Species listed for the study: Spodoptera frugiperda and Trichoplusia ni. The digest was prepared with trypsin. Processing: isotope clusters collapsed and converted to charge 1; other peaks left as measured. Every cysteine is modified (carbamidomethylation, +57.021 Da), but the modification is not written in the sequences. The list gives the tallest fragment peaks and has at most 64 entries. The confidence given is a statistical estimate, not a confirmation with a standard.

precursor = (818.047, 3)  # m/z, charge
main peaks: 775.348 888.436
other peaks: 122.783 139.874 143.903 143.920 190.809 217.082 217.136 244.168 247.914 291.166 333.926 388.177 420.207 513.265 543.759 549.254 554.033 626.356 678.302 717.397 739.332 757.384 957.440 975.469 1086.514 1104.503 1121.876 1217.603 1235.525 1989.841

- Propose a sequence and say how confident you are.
  SPLTNIMMSELSEMIPEEEGSK (99%)

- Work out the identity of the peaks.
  {"internal SE": 217.082, "y3": 291.166, "y7++": 388.177, "y4": 420.207, "b5": 513.265, "y5": 549.254, "b6": 626.356, "y6": 678.302, "y13++": 739.332, "b7": 757.384, "y7": 775.348, "b8": 888.436, "b9-H2O": 957.440, "b9": 975.469, "b10-H2O": 1086.514, "b10": 1104.503, "b11": 1217.603, "y11": 1235.525}

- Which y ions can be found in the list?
  y3, y4, y5, y6, y7, y11 and y13.

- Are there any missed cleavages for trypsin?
  It has none.

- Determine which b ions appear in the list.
  b5, b6, b7, b8, b9, b10 and b11.